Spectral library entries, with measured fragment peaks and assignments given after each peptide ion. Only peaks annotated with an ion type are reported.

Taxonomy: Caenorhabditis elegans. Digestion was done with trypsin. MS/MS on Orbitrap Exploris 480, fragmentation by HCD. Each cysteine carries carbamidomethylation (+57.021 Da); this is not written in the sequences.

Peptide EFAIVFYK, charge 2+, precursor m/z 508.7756
740.433	23 y6
669.387	17 y5
556.316	100 y4
457.243	33 y3
310.174	46 y2
249.122	41 a2
147.112	33 y1
136.075	24 Imm-Y
129.102	19 y1-H2O
120.080	77 Imm-F
Match confidence: 99%

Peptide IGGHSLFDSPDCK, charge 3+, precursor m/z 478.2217
1068.471	8 y9
868.346	12 y7
721.280	12 y6
660.282	11 y12 2+
606.253	20 y5
519.221	22 y4
452.223	10 b5
434.208	10 b5-H2O
422.168	10 y3
307.143	29 y2
260.114	12 y4 2+
252.108	10 int GGH
200.139	16 a3
147.112	20 y1
143.117	8 a2
130.086	18 y1-NH3
129.102	37 y1-H2O
120.080	100 Imm-F
Match confidence: 99%

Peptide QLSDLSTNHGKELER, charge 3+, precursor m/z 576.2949
841.415	14 b8-H2O
743.363	100 y13 2+
734.861	24 y13-NH3 2+
734.360	10 y13-H2O 2+
731.407	39 y6
699.850	27 y12 2+
642.337	37 y11 2+
633.829	18 y11-NH3 2+
585.794	85 y10 2+
570.289	99 precursor-H2O 3+
546.285	11 y4
542.281	16 y9 2+
434.738	18 y7 2+
427.180	10 b4-NH3
316.151	10 int LSD
225.123	13 b2-NH3
224.138	11 b2-H2O
214.154	39 a2
201.124	9 int LS
189.087	15 int ST
175.118	33 y1
161.092	10 int ST-CO
Match confidence: 99%